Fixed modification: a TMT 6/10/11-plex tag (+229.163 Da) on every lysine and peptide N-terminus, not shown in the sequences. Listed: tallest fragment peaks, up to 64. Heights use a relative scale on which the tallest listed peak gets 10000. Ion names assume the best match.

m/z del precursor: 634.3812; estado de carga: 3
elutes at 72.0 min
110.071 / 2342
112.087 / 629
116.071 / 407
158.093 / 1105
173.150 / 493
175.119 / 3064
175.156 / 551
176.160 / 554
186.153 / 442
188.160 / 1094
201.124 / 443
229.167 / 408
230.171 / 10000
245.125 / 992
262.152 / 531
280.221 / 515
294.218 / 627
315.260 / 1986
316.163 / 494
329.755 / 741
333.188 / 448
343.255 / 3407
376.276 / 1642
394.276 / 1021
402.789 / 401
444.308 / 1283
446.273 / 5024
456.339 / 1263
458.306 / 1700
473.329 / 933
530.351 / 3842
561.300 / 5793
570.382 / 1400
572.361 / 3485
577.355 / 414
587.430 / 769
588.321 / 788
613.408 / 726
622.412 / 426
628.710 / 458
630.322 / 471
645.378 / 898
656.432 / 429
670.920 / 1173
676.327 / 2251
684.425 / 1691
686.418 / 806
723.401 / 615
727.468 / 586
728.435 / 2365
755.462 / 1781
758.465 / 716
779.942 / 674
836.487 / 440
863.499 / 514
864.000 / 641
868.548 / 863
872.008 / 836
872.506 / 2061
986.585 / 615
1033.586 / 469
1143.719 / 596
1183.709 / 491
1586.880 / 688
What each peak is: 230.171 intact tag | 561.300 y5 | 446.273 y4 | 343.255 b1 | 175.119 y1 | 728.435 b9²⁺ | 676.327 y6 | 315.260 a1 | 755.462 b5 | 684.425 b4 | 570.382 b3 | 456.339 b2 | 670.920 b8²⁺ | 158.093 y1-NH3 | 245.125 y2-NH3 | 868.548 b6 | 588.321 int. KN(deam)D | 613.408 b7²⁺ | 779.942 y12²⁺ | 112.087 imm. R-NH3 | 723.401 y11²⁺ | 727.468 a5 | 262.152 y2 | 316.163 y3-NH3 | 1033.586 y7 | 628.710 prec-NH3³⁺ | 333.188 y3 | 656.432 a4
Best hit: LINNAIKN(deam)DLASR
Confidence in the match: 0.99
Mods: deamidation on N8
Molecular formula: C77[13C]8H147N21[15N]2O25
Error: +3.7 ppm
Intensity explained: 60%
Bond coverage: 12 of 12
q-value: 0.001
Measured neutral mass: 1900.122 Da
Residues whose order the peaks leave open: none

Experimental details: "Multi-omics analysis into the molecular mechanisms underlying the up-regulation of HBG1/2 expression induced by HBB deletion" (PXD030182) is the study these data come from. Species: Homo sapiens. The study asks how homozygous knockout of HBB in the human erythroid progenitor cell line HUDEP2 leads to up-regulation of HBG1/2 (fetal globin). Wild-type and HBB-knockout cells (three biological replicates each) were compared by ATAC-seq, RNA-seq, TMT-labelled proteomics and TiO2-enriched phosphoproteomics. The sample: strain: HUDEP2; material: cells; mixed conditions: wild type and HBB knockout. The proteins were cleaved with trypsin. Acquisition: HCD on LTQ Orbitrap.